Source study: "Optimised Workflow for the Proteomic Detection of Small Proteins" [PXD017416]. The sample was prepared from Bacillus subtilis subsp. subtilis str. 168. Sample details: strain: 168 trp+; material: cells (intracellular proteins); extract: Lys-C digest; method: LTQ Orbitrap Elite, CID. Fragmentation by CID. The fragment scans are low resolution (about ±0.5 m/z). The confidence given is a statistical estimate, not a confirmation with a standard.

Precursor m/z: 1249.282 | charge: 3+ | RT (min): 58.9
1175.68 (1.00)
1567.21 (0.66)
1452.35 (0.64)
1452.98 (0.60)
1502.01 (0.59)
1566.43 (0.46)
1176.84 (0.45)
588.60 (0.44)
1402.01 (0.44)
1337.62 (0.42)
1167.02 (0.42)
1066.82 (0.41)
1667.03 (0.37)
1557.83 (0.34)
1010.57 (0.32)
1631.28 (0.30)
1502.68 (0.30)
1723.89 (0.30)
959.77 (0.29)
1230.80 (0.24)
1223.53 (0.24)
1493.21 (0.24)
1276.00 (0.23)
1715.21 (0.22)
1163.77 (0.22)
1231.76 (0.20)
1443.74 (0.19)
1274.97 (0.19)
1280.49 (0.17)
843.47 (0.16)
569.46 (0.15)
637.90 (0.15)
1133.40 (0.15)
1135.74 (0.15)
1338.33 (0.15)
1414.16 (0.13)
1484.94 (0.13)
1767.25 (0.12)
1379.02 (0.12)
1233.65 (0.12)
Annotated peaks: -
Potential peptides: not identified
Neutral mass: 3744.824 Da